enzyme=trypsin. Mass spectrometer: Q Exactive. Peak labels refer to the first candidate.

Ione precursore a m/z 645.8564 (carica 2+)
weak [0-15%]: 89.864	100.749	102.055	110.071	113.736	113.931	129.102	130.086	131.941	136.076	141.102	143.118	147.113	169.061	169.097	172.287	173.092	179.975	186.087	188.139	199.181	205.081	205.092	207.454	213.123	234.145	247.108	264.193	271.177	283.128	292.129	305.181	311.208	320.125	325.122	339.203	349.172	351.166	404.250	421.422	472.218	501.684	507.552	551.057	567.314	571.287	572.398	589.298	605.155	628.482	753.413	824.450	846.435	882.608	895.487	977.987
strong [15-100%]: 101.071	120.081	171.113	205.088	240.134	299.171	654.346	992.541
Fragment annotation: 147.113 is y1 | 234.145 is y2 | 305.181 is y3 | 404.250 is y4 | 567.314 is y5 | 654.346 is y6 | 753.413 is y7 | 824.450 is y8 | 895.487 is y9 | 992.541 is y10 | 171.113 is b2 | 299.171 is b3 | 129.102 is y1-H2O | 130.086 is y1-NH3 | 143.118 is a2 | 271.177 is a3 | 240.134 is internal PAA | 339.203 is internal PAAV | 589.298 is internal PAAVSY | 101.071 is Q immonium | 136.076 is Y immonium
Peptide call: IGQPAAVSYVASK
Reliability: 99%
Runners-up: n/a
Modified residues: none
Formula: C58H95N15O18
Monoisotopic mass: 1289.6980 Da
Explained intensity: 63%
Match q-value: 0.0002
Measured neutral mass: 1289.698 Da
Order not shown by the fragments: I1-G2